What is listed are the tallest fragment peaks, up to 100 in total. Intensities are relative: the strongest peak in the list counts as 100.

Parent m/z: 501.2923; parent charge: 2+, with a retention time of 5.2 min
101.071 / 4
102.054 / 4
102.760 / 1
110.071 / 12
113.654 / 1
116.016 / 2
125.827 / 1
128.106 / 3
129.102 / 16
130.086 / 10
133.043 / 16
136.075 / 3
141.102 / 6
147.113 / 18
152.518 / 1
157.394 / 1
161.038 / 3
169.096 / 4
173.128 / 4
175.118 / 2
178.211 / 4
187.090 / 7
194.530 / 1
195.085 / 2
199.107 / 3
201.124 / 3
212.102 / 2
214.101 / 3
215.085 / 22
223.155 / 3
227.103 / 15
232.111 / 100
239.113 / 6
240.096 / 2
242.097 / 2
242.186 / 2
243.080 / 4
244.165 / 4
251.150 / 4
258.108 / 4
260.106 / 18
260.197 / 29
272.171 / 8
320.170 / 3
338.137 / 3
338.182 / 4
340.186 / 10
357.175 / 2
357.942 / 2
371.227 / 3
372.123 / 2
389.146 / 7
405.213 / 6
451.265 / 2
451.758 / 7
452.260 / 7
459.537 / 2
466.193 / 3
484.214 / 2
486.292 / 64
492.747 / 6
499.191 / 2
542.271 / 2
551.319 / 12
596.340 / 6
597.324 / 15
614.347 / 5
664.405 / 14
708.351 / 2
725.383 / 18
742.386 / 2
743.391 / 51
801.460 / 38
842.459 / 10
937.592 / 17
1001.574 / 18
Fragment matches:
y(1)	147.11
y(2)	260.20
y(4)	551.32
y(5)	664.41
y(6)	801.46
y(7)^2	451.76
b(2)	201.12
b(3)	338.18
b(4)	451.27
b(6)	742.39
y(1)-H2O	129.10
y(1)-NH3	130.09
y(2)-H2O	242.19
y(3)-NH3	371.23
b(3)-H2O	320.17
a(2)	173.13
precursor	1001.57
int LYQ	405.21
int HLYQ	542.27
Imm-Q	101.07
Imm-H	110.07
Imm-Y	136.08
y(7)^2+i	452.26
Sequence: VTHLYQLK
ID confidence: 99%
Competing matches: none in contention
Mods: none; Molecular formula: C47H76N12O12; Precursor error: -0.5 ppm; Intensity explained: 31%; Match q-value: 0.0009; Order taken from the database: Y5-Q6
Probable second peptide in the scan: C[Carbamidomethyl]VEQPELK, charge 2, m/z 501.75; its peaks: b(2) 260.11, b(3) 389.15, y(4) 486.29, y(5) 614.35, y(6) 743.39, y(7) 842.46

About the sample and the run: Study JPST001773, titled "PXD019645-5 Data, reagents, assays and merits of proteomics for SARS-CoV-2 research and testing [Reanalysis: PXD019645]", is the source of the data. Deep-scale proteomes of cell line models used in SARS-CoV-2 research (Calu-3, Caco-2, ACE2-transfected A549, Vero E6) and proteome changes upon viral infection of Vero E6 cells, reanalysed here. Digestion enzyme: trypsin. The instrument was Orbitrap Fusion Lumos.